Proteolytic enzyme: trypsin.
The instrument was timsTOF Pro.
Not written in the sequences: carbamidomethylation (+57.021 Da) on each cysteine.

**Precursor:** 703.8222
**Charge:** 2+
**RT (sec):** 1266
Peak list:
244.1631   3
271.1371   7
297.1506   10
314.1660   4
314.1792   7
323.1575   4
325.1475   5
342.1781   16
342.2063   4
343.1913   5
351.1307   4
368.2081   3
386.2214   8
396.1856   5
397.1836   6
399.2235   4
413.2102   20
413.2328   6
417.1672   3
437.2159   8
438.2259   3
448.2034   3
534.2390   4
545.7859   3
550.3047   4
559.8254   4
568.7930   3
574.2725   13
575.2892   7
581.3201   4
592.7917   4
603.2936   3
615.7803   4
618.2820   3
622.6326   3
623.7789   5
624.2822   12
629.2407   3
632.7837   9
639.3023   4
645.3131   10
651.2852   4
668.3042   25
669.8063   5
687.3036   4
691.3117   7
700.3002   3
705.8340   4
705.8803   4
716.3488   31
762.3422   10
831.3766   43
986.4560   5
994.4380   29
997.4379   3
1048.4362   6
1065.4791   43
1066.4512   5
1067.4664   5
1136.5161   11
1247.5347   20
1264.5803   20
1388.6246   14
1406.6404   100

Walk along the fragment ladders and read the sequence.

Given a precursor m/z of 703.8222 and a charge of 2+, the neutral mass equals 1405.630 Da.

y fragments, read from the C-terminus, starting with one water and one proton (19.018):
y ion 437.2159: +418.1981 = unidentified residues
y ion 574.2725: +137.0566 = H
y ion 645.3131: +71.0406 = A
y ion 716.3488: +71.0357 = A
y ion 831.3766: +115.0278 = D
y ion 994.4380: +163.0614 = Y
y ion 1065.4791: +71.0411 = A
y ion 1136.5161: +71.0370 = A
y ion 1264.5803: +128.0642 = Q
MH+ - last y ion: 142.06 = tentatively A + A

b series read N-terminus first; origin at a proton (1.007):
b ion 271.1371: +270.1298 = tentatively N + R, order unknown
b ion 342.1781: +71.0410 = A
b ion 413.2102: +71.0321 = A
b ion 691.3117: +278.1015 = tentatively D + Y, or F + M, order unknown
b ion 762.3422: +71.0305 = A

That gives <142.06>QAAYDAAH<418.1981>; these steps do not settle the rest.

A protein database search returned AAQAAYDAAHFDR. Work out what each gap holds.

142.06 = AA (calculated 142.074)
418.1981 = FDR (calculated 418.196)
Total: 1405.637 Da calculated, 1405.630 Da from the precursor.

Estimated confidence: firm, 99%
Peaks accounted for: 1406.64 = parent, 831.38 = y(7), 1065.48 = y(9), 716.35 = y(6), 994.44 = y(8), 668.30 = y(12)(2+), 1264.58 = y(11), 1247.53 = y(11)-17, 413.21 = b(5), 342.18 = b(4), 574.27 = y(4), 624.28 = y(11)-17(2+), 1136.52 = y(10), 645.31 = y(5), 762.34 = b(8), 632.78 = y(11)(2+), 437.22 = y(3), 691.31 = b(7), 271.14 = b(3), 396.19 = b(5)-17, 325.15 = b(4)-17, 623.78 = y(11)-18(2+)